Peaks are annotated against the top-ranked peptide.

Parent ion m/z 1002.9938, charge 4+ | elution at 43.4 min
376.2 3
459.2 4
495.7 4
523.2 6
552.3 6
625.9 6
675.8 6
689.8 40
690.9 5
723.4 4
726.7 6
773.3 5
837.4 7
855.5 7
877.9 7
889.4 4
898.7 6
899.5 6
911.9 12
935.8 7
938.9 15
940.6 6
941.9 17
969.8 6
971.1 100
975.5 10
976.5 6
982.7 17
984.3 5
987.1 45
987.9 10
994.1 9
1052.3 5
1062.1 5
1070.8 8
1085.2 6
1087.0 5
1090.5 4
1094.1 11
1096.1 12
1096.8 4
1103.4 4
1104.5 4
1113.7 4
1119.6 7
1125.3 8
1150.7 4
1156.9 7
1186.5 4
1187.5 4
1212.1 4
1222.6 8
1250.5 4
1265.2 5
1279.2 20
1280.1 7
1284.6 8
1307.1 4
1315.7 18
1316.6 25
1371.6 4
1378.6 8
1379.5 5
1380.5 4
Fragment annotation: y(1) +K[+229.1629] at 376.2, y(2) +M[+15.9949] at 523.2, y(4) +SI at 723.4, y(5) +N at 837.4, y(8) +TTF at 1186.5, y(9) +E at 1315.7, y(17)²⁺ at 1094.1, y(18)²⁺ +L at 1150.7, y(21)²⁺ +PSF at 1316.6, b(7) at 1103.4, b(8) +F at 1250.5, b(9) +Q at 1378.6, b(9)²⁺ at 689.8, b(13)²⁺ at 911.9, b(16)²⁺ +GME at 1070.8, b(20)²⁺ at 1279.2, b(22)³⁺ +HE at 941.9, b(23)³⁺ +T at 975.5, b(26)³⁺ +TFN at 1096.1, b(19)²⁺ or a(8) at 1222.6, y(8) M+1 at 1187.5, b(9) M+1 at 1379.5
Plausible peptides:
1) [+229.1629]-FRC[+57.0215]PEALFQPSFLGMESC[+57.0215]GIHETTFNSIM[+15.9949]K[+229.1629]	almost certain, 99%
Molecular formula: C172[13C]8H276N42[15N]2O51S4
Monoisotopic mass: 4007.9448 Da
Precursor error: +0.3 ppm
Explained intensity: 37%
Bond coverage: 14 of 29
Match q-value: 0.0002
Neutral mass: 4007.946 Da
Residues the ladder does not order: F1-L7, P10-F12, G14-E16, S17-I20, T24-F25, S27-I28

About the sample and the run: Sample source (organism): Homo sapiens. Proteomes of 54 non-small cell lung cancer cell lines, classed by measured migration speed, were profiled to find genes whose expression differs between fast- and slow-migrating cells. Cell lines were multiplexed with TMT10plex together with a pooled reference, and each plex was fractionated before LC-MS. Experimental condition: material: cultured cells (cell lysate); medium: RPMI with 10% FBS. The proteins were cleaved with trypsin. Instrument: Orbitrap Fusion Lumos (fragmentation by CID). MS2 resolution: low (0.5 m/z tolerance).